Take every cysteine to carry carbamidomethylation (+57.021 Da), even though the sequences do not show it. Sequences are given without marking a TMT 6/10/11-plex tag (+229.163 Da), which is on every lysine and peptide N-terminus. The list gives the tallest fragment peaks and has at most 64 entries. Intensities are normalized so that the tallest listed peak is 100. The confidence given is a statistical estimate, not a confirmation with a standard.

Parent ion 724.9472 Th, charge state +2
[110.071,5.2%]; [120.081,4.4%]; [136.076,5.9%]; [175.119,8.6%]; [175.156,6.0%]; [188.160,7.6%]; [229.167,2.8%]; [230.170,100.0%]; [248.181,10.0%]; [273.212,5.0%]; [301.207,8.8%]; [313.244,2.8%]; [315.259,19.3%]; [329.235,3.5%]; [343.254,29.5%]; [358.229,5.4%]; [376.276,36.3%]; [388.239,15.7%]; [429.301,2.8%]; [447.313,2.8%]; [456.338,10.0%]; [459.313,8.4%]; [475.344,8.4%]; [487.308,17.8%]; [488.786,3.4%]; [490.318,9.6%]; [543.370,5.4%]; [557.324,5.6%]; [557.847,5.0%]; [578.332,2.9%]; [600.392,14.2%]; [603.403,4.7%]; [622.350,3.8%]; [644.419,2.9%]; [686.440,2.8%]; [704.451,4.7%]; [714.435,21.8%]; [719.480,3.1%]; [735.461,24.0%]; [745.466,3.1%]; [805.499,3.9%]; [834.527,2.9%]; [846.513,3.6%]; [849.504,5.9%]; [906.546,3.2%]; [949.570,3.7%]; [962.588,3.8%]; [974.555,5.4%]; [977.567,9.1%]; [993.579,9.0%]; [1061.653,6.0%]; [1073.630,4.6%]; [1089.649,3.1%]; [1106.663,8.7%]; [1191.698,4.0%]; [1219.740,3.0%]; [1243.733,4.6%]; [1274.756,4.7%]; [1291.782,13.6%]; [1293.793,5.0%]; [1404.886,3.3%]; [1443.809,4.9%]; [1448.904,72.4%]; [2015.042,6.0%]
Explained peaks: y(1) at 376.276, y(2) at 475.344, y(4) at 735.461, y(5) at 849.504, y(6) at 962.588, y(7) at 1061.653, b(1) at 301.207, b(2) at 388.239, b(3) at 487.308, b(4) at 600.392, b(5) at 714.435, b(7) at 974.555, a(1) at 273.212, a(3) at 459.313, a(5) at 686.440, immonium Y at 136.076, cleaved tag at 230.170
Call: ASVLNPYVK
Estimated confidence: 0.99
Not ruled out: -
Formula: C62[13C]8H115N13[15N]2O17 | Theoretical neutral mass: 1447.8804 Da | Share of listed intensity explained: 45% | Bond coverage: 7 of 8 | From protein: ATP synthase peripheral stalk subunit OSCP, mitochondrial (ATP5PO, P48047) | Precursor neutral mass: 1447.880 Da

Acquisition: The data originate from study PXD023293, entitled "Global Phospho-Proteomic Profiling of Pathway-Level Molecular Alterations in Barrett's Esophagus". Sample species: Homo sapiens. Sample details: material: esophageal biopsy; multiplexed: Barrett's esophagus, paired adjacent normal and non-Barrett's control biopsies. Digested with trypsin. The peptides were measured on Q Exactive HF-X. Multiply charged fragments may be listed at their singly charged m/z, since the data were charge-deconvoluted.